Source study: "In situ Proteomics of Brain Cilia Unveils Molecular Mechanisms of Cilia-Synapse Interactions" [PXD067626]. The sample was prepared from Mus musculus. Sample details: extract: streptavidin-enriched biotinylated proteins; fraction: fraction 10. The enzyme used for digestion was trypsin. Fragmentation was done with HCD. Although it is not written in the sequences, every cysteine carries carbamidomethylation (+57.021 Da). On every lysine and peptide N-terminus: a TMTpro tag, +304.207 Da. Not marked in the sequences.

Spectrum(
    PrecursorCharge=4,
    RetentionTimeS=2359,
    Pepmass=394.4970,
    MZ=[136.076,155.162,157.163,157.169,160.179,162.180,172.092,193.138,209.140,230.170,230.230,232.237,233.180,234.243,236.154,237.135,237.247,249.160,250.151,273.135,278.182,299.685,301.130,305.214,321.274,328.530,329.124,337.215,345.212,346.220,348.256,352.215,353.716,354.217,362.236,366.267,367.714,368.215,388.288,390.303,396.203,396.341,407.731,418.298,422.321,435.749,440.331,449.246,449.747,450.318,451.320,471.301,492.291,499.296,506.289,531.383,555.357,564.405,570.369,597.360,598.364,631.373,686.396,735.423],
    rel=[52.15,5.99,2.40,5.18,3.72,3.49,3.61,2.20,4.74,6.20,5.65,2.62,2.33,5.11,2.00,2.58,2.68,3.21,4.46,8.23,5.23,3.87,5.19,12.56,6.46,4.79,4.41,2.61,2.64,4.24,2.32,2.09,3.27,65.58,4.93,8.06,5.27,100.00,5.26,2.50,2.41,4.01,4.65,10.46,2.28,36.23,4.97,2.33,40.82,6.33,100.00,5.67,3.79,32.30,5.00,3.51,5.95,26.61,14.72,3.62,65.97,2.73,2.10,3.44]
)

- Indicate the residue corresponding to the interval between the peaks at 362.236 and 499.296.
  gap=137.060; residue=histidine (H); residue mass=137.059

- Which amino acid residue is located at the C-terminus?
  That is lysine (K).

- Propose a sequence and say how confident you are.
  * GHVHYLIK: 99%

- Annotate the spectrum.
  y1+ at 451.320, y2+ at 564.405, b1+ at 362.236, b2+ at 499.296, b2++ at 250.151, b3+ at 598.364, b3++ at 299.685, b4+ at 735.423, b4++ at 368.215, b5++ at 449.747, b6++ at 506.289, a2+ at 471.301, a3+ at 570.369, int(HV-CO) at 209.140, int(HV) at 237.135, int(HY-CO) at 273.135, int(HY) at 301.130, imm(Y) at 136.076, intact tag at 305.214

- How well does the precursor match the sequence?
  The theoretical value, m/z 394.4970, yields a relative error of -0.1 ppm.

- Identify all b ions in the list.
  b1, b2, b3, b4, b5 and b6.